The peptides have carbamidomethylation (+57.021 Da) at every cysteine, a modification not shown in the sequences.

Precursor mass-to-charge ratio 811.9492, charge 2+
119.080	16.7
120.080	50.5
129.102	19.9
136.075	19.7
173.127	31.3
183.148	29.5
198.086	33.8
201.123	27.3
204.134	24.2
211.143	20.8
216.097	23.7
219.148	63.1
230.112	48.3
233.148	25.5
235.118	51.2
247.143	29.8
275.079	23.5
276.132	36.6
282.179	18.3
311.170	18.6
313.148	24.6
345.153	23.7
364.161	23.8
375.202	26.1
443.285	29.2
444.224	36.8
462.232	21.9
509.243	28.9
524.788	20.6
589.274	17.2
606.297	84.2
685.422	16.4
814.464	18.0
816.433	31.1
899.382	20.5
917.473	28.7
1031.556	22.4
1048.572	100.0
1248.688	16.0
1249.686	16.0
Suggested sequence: VFQSLPHENKPLTL
Probability: 0.99
Modified residues: none | Chemical formula: C75H119N19O21 | Intensity explained: 52% | Backbone bonds with an ion: 8 of 13 | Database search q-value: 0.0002 | Protein match: Cystatin-B (CSTB, P04080) | Position in protein: 69-82 | Species: Homo sapiens | Neutral mass: 1621.884 Da | Order taken from the database: V1-F2, P6-H7, N9-K10, P11-L12, T13-L14
Ion assignments: 120.080 immonium F, 219.148 a2, 233.148 y2, 247.143 b2, 364.161 internal PHE, 375.202 b3, 443.285 y4, 444.224 b4-H2O, 462.232 b4, 509.243 internal HENK, 524.788 y9++, 606.297 internal PHENK, 685.422 y6, 814.464 y7, 1031.556 y9-NH3, 1048.572 y9, 1248.688 y11, 1249.686 y11 isotope

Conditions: Biological source: Homo sapiens. Proteolysis was carried out with trypsin. Acquisition details: instrument Q Exactive, fragmentation HCD.